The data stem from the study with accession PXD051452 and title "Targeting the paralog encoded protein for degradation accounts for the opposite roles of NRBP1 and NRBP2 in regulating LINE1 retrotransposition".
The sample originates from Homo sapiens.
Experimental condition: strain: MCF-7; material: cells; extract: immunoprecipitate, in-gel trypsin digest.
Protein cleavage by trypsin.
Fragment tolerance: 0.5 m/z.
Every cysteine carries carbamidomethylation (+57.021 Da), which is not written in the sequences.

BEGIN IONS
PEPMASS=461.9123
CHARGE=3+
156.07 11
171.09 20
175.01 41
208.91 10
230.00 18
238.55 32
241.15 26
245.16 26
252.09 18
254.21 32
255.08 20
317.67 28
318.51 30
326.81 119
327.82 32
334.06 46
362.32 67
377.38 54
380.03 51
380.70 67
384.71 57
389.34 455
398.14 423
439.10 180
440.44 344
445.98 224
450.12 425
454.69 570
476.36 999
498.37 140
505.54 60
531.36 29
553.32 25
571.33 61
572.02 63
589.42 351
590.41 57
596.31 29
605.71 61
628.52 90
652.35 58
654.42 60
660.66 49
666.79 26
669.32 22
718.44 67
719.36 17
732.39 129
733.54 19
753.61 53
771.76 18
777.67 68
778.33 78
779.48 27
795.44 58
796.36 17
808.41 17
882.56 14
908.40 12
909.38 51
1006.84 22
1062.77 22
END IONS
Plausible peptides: {"KNHEE[Methyl]E[Methyl]ISTLR": 0.65, "KNHE[Methyl]EE[Methyl]ISTLR": 0.20}
The fragments leave the site open.
From protein: Keratin, type I cytoskeletal 19 (KRT19, P08727); Location: 216-226; Protein's organism: Homo sapiens
Explained peaks for the leading candidate:
| m/z | ion |
|---|---|
| 476.36 | y(4) |
| 454.69 | b(7)^2 |
| 389.34 | y(3) |
| 398.14 | b(6)^2 |
| 589.42 | y(5) |
| 445.98 | b(7)-H2O^2 |
| 498.37 | b(8)^2 |
| 732.39 | y(6) |
| 326.81 | b(5)^2 |
| 628.52 | y(10)^2 |
| 362.32 | b(3)-H2O |
| 652.35 | b(5) |
| 795.44 | b(6) |
| 590.41 | y(5) isotope |
| 733.54 | y(6) isotope |
| 796.36 | b(6) isotope |